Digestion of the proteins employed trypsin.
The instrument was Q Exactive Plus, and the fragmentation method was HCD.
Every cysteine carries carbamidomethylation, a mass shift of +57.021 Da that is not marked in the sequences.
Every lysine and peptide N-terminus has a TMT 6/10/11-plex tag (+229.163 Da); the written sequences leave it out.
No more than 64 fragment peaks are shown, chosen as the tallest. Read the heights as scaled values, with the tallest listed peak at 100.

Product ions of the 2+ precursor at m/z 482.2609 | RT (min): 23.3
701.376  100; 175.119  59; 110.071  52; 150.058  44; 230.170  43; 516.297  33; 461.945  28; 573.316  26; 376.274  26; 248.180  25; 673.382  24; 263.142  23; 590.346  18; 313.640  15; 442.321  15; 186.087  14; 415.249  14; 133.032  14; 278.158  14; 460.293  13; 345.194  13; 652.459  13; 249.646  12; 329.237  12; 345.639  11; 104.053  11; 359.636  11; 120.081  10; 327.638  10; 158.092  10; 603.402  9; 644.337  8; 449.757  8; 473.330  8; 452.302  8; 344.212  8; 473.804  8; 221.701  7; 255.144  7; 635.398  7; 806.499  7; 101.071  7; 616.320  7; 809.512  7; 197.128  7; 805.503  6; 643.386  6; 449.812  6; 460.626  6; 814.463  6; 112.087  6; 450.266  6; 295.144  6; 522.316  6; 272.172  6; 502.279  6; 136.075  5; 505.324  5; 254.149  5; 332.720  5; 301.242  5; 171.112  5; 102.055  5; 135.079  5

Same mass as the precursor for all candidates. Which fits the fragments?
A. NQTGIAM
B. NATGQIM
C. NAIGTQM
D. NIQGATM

Candidate B: NATGQIM. Matched b and y ions stand at 4 for A, 8 for B, 4 for C and 3 for D.

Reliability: 98%
Peaks accounted for: 101.071 Imm-Q, 104.053 Imm-M, 150.058 y1, 230.170 whole tag, 263.142 y2, 344.212 b1, 415.249 b2, 516.297 b3, 573.316 b4, 673.382 a5, 701.376 b5, 814.463 b6